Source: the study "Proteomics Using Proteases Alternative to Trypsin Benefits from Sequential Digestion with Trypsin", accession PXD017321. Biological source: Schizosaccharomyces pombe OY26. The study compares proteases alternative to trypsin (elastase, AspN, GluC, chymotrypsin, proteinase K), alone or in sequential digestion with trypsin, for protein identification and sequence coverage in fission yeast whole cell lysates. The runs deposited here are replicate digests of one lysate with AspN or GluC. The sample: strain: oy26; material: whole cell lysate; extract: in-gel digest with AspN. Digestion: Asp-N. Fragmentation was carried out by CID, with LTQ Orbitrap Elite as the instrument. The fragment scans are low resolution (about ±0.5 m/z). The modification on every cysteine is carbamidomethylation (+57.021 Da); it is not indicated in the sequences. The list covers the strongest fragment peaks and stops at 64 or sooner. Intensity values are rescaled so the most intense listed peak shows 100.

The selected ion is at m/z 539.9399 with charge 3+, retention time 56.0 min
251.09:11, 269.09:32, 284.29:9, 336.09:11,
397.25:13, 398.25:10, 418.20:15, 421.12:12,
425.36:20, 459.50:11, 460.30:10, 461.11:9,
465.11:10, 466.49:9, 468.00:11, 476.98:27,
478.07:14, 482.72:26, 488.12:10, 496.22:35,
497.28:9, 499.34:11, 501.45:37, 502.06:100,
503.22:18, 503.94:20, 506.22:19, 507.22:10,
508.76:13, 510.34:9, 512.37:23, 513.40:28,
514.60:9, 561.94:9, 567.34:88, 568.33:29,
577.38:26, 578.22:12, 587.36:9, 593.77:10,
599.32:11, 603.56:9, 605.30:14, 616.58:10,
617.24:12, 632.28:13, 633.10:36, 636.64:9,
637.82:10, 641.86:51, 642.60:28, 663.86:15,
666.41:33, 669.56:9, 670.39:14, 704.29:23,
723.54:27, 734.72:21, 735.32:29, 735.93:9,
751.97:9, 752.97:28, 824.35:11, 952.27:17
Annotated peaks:
  269.09 y_2 +HL
  397.25 y_3 +K
  496.22 y_4 +V
  567.34 y_5 +A
  284.29 y_5++
  666.41 y_6 +V
  513.40 y_9++ +ACQ
  577.38 y_10++ +K
  641.86 y_11++ +E
  723.54 y_12++ +Y
  751.97 y_13++ +G
  501.45 y_13+++
  336.09 b_3 +DGY
  465.11 b_4 +E
  824.35 b_7 +KAC
  952.27 b_8 +Q
  561.94 b_10++ +VA
  251.09 y_2-H2O
  497.28 y_4 isotope
  568.33 y_5 isotope
Candidates, best first:
* DGYEKACQVAVKHL - 0.99
Modified residues: only the fixed ones
Elemental formula: C70H112N20O22S
Calculated monoisotopic mass: 1616.7981 Da
Precursor error: -0.1 ppm
Explained intensity: 40%
Bonds covered: 11 of 13
Protein: T-complex protein 1 subunit epsilon (cct5, Q9UTM4)
Protein positions: 137-150
Species: Schizosaccharomyces pombe